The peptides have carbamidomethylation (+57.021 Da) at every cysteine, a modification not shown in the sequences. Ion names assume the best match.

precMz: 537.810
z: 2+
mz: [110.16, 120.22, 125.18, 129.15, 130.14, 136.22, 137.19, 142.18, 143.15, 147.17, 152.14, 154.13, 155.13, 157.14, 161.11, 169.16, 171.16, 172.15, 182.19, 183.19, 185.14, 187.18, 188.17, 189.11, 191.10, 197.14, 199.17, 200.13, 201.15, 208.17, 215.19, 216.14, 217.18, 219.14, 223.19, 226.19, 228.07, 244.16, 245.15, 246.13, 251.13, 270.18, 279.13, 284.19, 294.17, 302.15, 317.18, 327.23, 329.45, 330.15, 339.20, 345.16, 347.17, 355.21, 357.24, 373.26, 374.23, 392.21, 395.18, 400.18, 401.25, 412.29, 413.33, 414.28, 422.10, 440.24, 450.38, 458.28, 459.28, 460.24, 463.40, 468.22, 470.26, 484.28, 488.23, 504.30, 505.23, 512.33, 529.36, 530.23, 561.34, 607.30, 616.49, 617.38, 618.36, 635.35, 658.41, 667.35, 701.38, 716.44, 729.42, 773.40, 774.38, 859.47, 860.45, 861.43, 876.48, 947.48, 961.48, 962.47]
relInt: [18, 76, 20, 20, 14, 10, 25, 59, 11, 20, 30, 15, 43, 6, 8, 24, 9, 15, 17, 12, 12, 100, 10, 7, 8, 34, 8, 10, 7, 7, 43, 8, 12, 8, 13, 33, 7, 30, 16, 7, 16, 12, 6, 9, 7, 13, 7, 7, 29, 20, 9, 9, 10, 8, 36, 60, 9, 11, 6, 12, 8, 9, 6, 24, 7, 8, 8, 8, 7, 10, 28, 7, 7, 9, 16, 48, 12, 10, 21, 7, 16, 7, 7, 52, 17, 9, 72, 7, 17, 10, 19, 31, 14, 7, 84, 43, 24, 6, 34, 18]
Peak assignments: 155.13 y1 +K(+8.01), 226.19 y2 +A, 373.26 y3 +F, 504.30 y4 +M, 617.38 y5 +L, 716.44 y6 +V, 773.40 y7 +G, 860.45 y8 +S, 961.48 y9 +T, 215.19 b2 +LT, 302.15 b3 +S, 458.28 b5 +GV, 208.17 y2-18, 355.21 y3-18, 197.14 b2-18, 284.19 b3-18, 440.24 b5-18, 187.18 a2, 120.22 imm(F), 374.23 y3 iso1, 505.23 y4 iso1, 618.36 y5 iso1, 774.38 y7 iso1, 861.43 y8 iso1, 962.47 y9 iso1
Putative peptide: LTSGVLMFAK(+8.01) (99%)
Molecular formula: C43[13C]6H83N9[15N]2O13S | Calculated monoisotopic mass: 1073.6035 Da | Intensity explained: 43% | Protein: Pseudouridylate synthase RPUSD2 (RPUSD2, Q8IZ73) | Protein's organism: Homo sapiens

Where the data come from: Species: Homo sapiens. Recorded on Orbitrap Fusion. Low-resolution MS/MS; allow 0.5 m/z on fragment masses.